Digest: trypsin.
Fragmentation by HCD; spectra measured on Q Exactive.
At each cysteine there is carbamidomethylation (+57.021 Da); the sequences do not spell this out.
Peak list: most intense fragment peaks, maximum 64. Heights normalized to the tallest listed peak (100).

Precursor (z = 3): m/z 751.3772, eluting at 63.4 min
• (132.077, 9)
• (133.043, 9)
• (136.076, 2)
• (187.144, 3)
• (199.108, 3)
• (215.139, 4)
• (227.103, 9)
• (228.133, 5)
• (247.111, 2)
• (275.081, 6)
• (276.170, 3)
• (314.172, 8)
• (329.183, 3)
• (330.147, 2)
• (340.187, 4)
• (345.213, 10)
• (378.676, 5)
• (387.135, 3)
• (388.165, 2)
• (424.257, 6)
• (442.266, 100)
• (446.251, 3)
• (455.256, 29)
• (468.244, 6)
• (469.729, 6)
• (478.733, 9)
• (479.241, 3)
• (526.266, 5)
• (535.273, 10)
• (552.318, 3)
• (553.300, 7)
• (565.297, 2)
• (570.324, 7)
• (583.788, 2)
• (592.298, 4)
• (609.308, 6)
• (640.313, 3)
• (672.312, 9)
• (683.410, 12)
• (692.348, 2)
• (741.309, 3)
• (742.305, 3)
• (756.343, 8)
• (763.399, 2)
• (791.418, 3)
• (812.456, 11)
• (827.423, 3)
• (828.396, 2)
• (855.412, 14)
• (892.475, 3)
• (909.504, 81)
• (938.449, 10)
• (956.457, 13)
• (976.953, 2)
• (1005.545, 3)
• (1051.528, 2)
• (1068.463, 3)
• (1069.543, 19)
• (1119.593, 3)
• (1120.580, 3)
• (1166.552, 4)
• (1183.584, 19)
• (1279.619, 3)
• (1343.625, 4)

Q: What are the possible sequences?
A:
1. KFTTMM[+15.9949]VTLNCPELQPPTK - highly likely, 90%
2. KFTTM[+15.9949]MVTLNCPELQPPTK - less likely, 5%

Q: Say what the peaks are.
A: 345.213 y3, 442.266 y4, 570.324 y5, 683.410 y6, 812.456 y7, 909.504 y8, 455.256 y8²⁺, 938.449 y16²⁺, 276.170 b2, 609.308 b5, 756.343 b6, 378.676 b6²⁺, 855.412 b7, 956.457 b8, 478.733 b8²⁺, 1069.543 b9, 535.273 b9²⁺, 1183.584 b10, 592.298 b10²⁺, 1343.625 b11, 672.312 b11²⁺, 424.257 y4-H2O, 552.318 y5-H2O, 553.300 y5-NH3, 892.475 y8-NH3, 446.251 y8-H2O²⁺, 692.348 b6-CH4SO, 791.418 b7-CH4SO, 469.729 b8-H2O²⁺, 1005.545 b9-CH4SO, 1051.528 b9-H2O, 526.266 b9-H2O²⁺, 1119.593 b10-CH4SO, 1166.552 b10-NH3, 583.788 b10-NH3²⁺, 1279.619 b11-CH4SO, 187.144 internal TL-CO, 199.108 internal PT, 215.139 internal TL, 227.103 internal PE, 228.133 internal LN, 247.111 internal M[+15.9949]V, 275.081 internal NC, 329.183 internal TLN, 340.187 internal PEL, 387.135 internal CPE, 388.165 internal LNC, 468.244 internal PELQ, 565.297 internal PELQP, 133.043 immonium C(cam)

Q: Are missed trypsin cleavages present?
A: Yes: after K1 (1 in all).

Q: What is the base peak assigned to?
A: Peak m/z 442.266 -> y4: the last 4 residues (PPTK), charge 1+.